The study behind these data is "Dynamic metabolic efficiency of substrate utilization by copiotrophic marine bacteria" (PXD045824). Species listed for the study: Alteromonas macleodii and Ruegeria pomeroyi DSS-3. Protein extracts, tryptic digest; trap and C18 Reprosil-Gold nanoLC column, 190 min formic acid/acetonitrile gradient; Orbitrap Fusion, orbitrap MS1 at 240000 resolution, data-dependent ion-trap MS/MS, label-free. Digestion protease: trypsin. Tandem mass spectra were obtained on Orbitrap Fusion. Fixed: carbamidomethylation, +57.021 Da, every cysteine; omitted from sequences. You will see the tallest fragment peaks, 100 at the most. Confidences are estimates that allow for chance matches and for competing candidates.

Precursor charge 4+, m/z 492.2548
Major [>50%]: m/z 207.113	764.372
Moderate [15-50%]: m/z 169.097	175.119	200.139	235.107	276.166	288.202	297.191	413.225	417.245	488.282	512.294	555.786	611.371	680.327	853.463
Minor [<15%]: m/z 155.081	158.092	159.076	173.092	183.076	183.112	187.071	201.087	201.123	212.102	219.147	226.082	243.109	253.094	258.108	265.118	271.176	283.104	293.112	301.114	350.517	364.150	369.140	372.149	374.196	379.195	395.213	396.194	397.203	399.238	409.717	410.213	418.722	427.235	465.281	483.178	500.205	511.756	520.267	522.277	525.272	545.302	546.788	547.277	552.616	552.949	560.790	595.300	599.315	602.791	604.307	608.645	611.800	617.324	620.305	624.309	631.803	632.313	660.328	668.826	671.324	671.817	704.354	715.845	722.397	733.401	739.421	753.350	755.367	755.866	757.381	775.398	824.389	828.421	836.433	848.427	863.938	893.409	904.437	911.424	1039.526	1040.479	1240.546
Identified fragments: [(175.119, "y1 +R"), (288.202, "y2 +I"), (417.245, "y3 +E"), (488.282, "y4 +A"), (617.324, "y5 +E"), (704.354, "y6 +S"), (775.398, "y7 +A"), (904.437, "y8 +E"), (631.803, "y11++ +SRD"), (680.327, "y12++ +P"), (715.845, "y13++ +A"), (764.372, "y14++ +P"), (828.421, "y15++ +K"), (552.616, "y15+++"), (863.938, "y16++ +A"), (608.645, "y17+++ +P"), (158.092, "y1-NH3"), (271.176, "y2-NH3"), (399.238, "y3-H2O"), (599.315, "y5-H2O"), (757.381, "y7-H2O"), (379.195, "y7-H2O++"), (671.324, "y12-H2O++"), (671.817, "y12-NH3++"), (755.367, "y14-H2O++"), (755.866, "y14-NH3++"), (297.191, "internal PAK"), (465.281, "internal PAKPA"), (624.309, "internal PAPSRD"), (552.949, "y15+++ isotope")]
Peptide: AAPAKPAPSRDEASEAEIR (confidence 0.99)
Modified residues: none
Molecular formula: C82H136N26O30
Calculated mass: 1964.9916 Da
Mass error: -0.7 ppm
Intensity explained: 37%
Bonds covered: 15 of 18
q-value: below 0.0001
Observed mass: 1964.990 Da
Another precursor seems to contribute: AYEAGENQVVHTR [z=3] - b2 235.107, y2 276.166, b3 364.150, y3 413.225, y4 512.294, y6 739.421, y7 853.463, y9 1039.526